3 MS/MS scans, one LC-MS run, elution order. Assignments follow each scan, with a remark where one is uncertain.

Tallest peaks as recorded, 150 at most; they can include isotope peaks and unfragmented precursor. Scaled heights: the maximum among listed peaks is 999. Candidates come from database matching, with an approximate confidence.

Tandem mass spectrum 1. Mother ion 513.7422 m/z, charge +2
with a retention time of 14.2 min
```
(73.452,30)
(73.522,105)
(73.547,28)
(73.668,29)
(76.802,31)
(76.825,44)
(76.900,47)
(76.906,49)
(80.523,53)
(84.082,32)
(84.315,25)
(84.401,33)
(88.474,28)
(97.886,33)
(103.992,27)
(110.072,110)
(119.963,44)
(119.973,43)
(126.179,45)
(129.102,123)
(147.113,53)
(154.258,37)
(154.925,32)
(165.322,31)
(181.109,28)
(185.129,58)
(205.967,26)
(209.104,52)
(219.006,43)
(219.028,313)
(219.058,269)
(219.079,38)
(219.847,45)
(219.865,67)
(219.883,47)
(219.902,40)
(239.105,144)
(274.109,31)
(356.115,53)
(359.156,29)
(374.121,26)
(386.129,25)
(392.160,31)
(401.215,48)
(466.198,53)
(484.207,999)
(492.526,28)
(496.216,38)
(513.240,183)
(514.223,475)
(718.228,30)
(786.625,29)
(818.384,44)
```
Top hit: no peptide assigned

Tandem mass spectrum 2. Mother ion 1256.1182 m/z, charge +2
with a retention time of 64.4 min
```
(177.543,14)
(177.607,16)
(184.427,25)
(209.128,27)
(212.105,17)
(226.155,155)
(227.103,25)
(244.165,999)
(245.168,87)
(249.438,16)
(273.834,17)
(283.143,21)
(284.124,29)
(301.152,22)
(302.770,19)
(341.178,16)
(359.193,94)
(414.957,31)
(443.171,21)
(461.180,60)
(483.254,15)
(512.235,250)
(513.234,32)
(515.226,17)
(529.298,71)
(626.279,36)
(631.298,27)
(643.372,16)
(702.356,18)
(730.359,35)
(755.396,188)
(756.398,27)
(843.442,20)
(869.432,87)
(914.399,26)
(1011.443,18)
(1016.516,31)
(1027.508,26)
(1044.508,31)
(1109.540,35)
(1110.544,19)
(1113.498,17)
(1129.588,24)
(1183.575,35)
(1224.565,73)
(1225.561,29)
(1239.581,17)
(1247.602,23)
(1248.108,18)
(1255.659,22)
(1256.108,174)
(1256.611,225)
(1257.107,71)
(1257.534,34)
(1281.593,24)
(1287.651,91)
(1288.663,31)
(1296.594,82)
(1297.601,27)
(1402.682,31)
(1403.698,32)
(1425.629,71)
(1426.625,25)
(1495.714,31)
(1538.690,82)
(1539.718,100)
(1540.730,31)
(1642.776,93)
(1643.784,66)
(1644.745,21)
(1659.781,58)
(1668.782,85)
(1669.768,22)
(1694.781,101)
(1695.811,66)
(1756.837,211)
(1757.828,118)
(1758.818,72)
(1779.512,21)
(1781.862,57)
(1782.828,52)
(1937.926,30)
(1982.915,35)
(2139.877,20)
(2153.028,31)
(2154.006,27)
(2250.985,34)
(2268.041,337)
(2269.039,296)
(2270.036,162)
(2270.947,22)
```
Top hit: no confident match

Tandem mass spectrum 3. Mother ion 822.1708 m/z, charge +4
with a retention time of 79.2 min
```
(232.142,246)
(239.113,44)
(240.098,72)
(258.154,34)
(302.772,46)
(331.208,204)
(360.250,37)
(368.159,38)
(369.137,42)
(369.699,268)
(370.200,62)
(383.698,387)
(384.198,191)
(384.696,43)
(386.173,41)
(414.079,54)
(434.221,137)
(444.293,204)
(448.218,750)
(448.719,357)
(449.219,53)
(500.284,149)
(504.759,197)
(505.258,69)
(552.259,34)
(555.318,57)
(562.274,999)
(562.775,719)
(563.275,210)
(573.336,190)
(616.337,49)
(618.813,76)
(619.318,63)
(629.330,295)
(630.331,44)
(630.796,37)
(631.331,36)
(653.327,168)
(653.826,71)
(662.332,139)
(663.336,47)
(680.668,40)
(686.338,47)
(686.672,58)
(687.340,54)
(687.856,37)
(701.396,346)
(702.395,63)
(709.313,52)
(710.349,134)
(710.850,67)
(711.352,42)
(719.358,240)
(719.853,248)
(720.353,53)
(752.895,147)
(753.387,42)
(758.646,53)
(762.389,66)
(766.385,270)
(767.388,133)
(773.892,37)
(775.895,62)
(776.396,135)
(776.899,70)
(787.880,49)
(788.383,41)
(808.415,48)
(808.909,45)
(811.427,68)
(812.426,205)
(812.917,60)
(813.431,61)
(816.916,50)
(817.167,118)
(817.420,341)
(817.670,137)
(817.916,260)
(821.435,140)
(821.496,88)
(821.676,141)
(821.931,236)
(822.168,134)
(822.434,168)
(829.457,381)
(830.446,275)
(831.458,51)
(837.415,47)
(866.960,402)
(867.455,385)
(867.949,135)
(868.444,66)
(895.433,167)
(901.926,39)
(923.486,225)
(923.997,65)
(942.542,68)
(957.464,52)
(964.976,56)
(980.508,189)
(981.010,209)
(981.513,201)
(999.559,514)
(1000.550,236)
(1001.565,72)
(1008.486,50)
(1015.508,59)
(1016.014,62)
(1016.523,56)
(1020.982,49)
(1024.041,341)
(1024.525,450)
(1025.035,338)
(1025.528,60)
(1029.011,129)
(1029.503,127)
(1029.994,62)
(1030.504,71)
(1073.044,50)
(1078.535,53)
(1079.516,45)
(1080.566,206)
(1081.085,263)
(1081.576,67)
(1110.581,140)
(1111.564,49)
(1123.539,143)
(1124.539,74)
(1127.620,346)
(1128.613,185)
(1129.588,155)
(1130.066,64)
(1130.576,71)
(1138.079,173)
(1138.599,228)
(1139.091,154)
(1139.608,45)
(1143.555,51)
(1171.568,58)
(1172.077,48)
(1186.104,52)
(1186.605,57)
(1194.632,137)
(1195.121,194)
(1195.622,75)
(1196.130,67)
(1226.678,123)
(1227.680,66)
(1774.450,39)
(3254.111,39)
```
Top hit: unassigned

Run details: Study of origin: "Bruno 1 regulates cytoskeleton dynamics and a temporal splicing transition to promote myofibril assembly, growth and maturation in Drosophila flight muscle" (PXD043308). Taxonomy: Drosophila melanogaster. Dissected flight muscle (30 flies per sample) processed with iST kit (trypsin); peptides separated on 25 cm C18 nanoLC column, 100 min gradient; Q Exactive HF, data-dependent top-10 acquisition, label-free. Recorded for this sample: material: flight muscle. Enzymatic digestion was performed using trypsin. Instrument = Q Exactive HF; fragmentation = HCD.